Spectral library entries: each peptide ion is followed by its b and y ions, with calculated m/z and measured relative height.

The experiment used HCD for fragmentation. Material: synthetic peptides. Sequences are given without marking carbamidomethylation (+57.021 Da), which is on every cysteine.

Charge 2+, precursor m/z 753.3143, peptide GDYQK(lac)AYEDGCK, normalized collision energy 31
147.1128 -> 54 [y1]
173.0557 -> 34 [b2]
307.1435 -> 2 [y2]
336.1190 -> 81 [b3]
364.1649 -> 55 [y3]
464.1776 -> 63 [b4]
585.7584 -> 2 [y9++]
600.2462 -> 3 [b10++]
664.2937 -> 48 [b5]
724.8035 -> 3 [y11++]
735.3308 -> 100 [b6]
898.3941 -> 2 [b7]

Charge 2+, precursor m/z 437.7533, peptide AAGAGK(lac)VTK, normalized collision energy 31
143.0815 -> 69 [b2]
147.1128 -> 49 [y1]
200.1030 -> 33 [b3]
248.1605 -> 17 [y2]
271.1401 -> 4 [b4]
302.6869 -> 1 [y5++]
314.1767 -> 24 [b7++]
347.2289 -> 12 [y3]
366.7162 -> 7 [y7++]
402.2347 -> 15 [y8++]
528.2776 -> 1 [b6]
547.3450 -> 5 [y4]
604.3665 -> 44 [y5]
675.4036 -> 14 [y6]
728.3937 -> 1 [b8]
732.4250 -> 100 [y7]
803.4622 -> 13 [y8]

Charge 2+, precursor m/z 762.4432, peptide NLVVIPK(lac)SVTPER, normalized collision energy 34
175.1190 -> 6 [y1]
228.1343 -> 35 [b2]
327.2027 -> 57 [b3]
401.2143 -> 4 [y3]
426.2711 -> 19 [b4]
493.2693 -> 15 [y8++]
502.2620 -> 3 [y4]
539.3552 -> 1 [b5]
549.8113 -> 2 [y9++]
601.3304 -> 1 [y5]
688.3624 -> 5 [y6]
888.4785 -> 4 [y7]
985.5313 -> 100 [y8]
1098.6154 -> 35 [y9]
1197.6837 -> 42 [y10]
1296.7522 -> 14 [y11]

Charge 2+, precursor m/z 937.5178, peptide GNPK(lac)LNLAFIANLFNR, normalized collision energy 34
172.0717 -> 31 [b2]
175.1190 -> 47 [y1]
269.1244 -> 11 [b3]
436.2303 -> 13 [y3]
469.2405 -> 14 [b4]
663.3573 -> 16 [y5]
663.3643 -> 16 [b12++]
734.3944 -> 51 [y6]
847.4785 -> 26 [y7]
994.5469 -> 72 [y8]
1065.5840 -> 100 [y9]
1178.6681 -> 36 [y10]
1292.7109 -> 89 [y11]
1405.7950 -> 71 [y12]

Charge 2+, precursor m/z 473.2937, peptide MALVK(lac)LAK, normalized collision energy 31
147.1128 -> 100 [y1]
203.0849 -> 52 [b2]
218.1499 -> 10 [y2]
315.7129 -> 1 [y5++]
316.1689 -> 18 [b3]
331.2340 -> 14 [y3]
372.2549 -> 12 [y6++]
531.3501 -> 37 [y4]
630.4185 -> 38 [y5]
728.4375 -> 1 [b6]
743.5026 -> 57 [y6]
799.4746 -> 1 [b7]
814.5397 -> 41 [y7]

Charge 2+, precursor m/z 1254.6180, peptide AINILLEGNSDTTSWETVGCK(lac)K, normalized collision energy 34
147.1128 -> 13 [y1]
185.1284 -> 26 [b2]
299.1714 -> 100 [b3]
347.2289 -> 26 [y2]
412.2554 -> 78 [b4]
525.3395 -> 24 [b5]

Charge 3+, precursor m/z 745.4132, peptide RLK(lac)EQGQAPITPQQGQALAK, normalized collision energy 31
147.1128 -> 29 [y1]
218.1499 -> 19 [y2]
270.1924 -> 6 [b2]
294.1792 -> 9 [y6++]
331.2340 -> 2 [y3]
358.2085 -> 1 [y7++]
364.2085 -> 9 [b5++]
392.7192 -> 12 [b6++]
402.2711 -> 8 [y4]
456.7485 -> 9 [b7++]
470.3085 -> 26 [b3]
470.7642 -> 74 [y9++]
492.2671 -> 20 [b8++]
521.2880 -> 26 [y10++]
530.3297 -> 1 [y5]
540.7935 -> 19 [b9++]
587.3511 -> 13 [y6]
599.3511 -> 15 [b4]
626.3564 -> 24 [y12++]
647.8593 -> 2 [b11++]
661.8750 -> 2 [y13++]
696.3857 -> 2 [b12++]
715.4097 -> 19 [y7]
754.4150 -> 1 [y15++]
784.4312 -> 13 [b6]
843.4683 -> 5 [y8]
912.4897 -> 44 [b7]
940.5211 -> 100 [y9]
983.5269 -> 98 [b8]
1041.5687 -> 24 [y10]
1080.5796 -> 2 [b9]
1154.6528 -> 4 [y11]
1193.6637 -> 11 [b10]
1251.7056 -> 32 [y12]
1294.7114 -> 18 [b11]
1322.7427 -> 1 [y13]

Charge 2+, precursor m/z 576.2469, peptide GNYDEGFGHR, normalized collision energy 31
172.0717 -> 53 [b2]
175.1190 -> 100 [y1]
287.1483 -> 9 [y5++]
335.1350 -> 7 [b3]
351.6695 -> 3 [y6++]
369.1993 -> 42 [y3]
409.1830 -> 8 [y7++]
450.1619 -> 4 [b4]
490.7147 -> 16 [y8++]
516.2678 -> 21 [y4]
547.7361 -> 6 [y9++]
573.2892 -> 58 [y5]
579.2045 -> 3 [b5]
636.2260 -> 1 [b6]
702.3318 -> 50 [y6]
783.2944 -> 3 [b7]
817.3588 -> 61 [y7]
977.3748 -> 1 [b9]
980.4221 -> 28 [y8]

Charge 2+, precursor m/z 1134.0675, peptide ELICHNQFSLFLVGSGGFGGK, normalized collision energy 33
147.1128 -> 12 [y1]
243.1339 -> 24 [b2]
261.1557 -> 28 [y3]
408.2242 -> 17 [y4]
465.2456 -> 21 [y5]
522.2671 -> 33 [y6]
609.2991 -> 23 [y7]
666.3206 -> 100 [y8]
765.3890 -> 26 [y9]
876.4468 -> 16 [y17++]
878.4730 -> 20 [y10]